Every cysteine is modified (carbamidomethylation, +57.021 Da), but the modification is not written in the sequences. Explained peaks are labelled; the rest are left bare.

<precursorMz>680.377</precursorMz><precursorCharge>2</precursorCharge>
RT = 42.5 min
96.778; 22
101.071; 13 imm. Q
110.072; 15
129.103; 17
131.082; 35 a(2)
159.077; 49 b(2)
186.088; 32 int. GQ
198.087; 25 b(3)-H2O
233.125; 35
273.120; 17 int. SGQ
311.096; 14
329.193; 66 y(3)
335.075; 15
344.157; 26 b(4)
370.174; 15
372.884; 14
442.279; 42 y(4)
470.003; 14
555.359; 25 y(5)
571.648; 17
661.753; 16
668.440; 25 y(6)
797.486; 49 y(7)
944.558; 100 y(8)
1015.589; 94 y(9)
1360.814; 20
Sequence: ASGQAFELILGPR selected as M+1 [99%]
PTMs: none; Calculated mass: 1357.7354 Da; Intensity explained: 74%; Bond coverage: 8 of 12

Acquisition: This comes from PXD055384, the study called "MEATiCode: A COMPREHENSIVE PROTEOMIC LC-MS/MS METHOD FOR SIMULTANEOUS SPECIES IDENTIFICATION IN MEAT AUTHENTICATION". The sample: extract: ammonium bicarbonate protein extract, tryptic digest. The digest was prepared with trypsin. Mass spectrometer Q Exactive, fragmentation HCD.